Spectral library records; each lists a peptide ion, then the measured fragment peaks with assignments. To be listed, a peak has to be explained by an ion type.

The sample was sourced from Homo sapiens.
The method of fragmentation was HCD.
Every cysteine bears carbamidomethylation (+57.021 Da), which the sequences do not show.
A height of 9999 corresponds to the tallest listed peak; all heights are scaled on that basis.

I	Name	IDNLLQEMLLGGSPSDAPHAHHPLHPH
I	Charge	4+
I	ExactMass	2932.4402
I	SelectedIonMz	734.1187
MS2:
• 235.119 → 5629 <y2-H2O>,
• 253.129 → 7309 <y2>,
• 343.161 → 3347 <b3>,
• 456.244 → 1877 <b4>,
• 517.250 → 2712 <y14^3+>,
• 590.299 → 1609 <y10^2+>,
• 600.329 → 3501 <y5>,
• 625.817 → 1950 <y11^2+>,
• 737.377 → 1344 <y6>,
• 775.372 → 6913 <y14^2+>,
• 826.433 → 3115 <b7>,
• 847.405 → 3000 <y16^2+>,
• 875.911 → 9999 <y17^2+>,
• 932.454 → 3796 <y18^2+>,
• 940.443 → 2668 <b8-NH3>,
• 957.471 → 3322 <b8>,
• 1070.555 → 2297 <b9>,
• 1179.592 → 1471 <y10>
Assignment confidence: confident, 99%